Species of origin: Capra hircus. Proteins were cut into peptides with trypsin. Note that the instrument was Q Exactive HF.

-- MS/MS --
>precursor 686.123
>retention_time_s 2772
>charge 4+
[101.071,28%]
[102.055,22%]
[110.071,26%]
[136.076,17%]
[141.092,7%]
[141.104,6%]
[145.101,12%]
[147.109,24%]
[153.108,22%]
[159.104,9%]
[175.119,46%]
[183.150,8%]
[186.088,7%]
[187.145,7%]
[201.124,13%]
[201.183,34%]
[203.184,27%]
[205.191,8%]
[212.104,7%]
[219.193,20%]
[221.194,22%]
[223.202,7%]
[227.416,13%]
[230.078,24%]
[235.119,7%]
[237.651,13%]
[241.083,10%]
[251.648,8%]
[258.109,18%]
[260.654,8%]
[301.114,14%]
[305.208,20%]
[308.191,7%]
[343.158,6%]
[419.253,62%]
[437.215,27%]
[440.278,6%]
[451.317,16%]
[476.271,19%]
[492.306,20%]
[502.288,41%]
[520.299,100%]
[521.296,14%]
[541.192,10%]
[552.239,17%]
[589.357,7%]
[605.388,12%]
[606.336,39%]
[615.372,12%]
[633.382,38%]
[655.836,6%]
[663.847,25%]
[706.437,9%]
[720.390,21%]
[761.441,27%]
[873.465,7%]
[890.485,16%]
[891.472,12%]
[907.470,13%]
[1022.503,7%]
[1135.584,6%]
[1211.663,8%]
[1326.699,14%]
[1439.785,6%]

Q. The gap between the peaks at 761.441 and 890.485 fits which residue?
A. The observed gap, 129.044, agrees with the residue mass of glutamate (E), 129.043.

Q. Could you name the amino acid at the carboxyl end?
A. That is arginine (R).

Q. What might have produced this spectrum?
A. (itraq8)-NTLQEANDILNNLK(itraq8)DFDR
Confidence in the match: 0.99

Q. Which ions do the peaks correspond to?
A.
* 101.071 = imm Q
* 102.055 = imm E
* 175.119 = y1
* 186.088 = internal AN
* 230.078 = internal ND
* 258.109 = internal QE
* 301.114 = internal AND
* 343.158 = internal NDI
* 419.253 = b1
* 437.215 = y3
* 492.306 = a2
* 502.288 = b2-H2O
* 520.299 = b2
* 552.239 = y4
* 605.388 = a3
* 606.336 = y7++
* 615.372 = b3-H2O
* 633.382 = b3
* 761.441 = b4
* 873.465 = b5-NH3
* 890.485 = b5
* 1211.663 = y7

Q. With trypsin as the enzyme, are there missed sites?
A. The number of missed sites is 1: after K14.

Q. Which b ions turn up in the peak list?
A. b1, b2, b3, b4 and b5.

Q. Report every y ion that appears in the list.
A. y1, y3, y4 and y7.

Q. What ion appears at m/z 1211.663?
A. The peak at m/z 1211.663 is y7: the last 7 residues (NLKDFDR), charge 1+.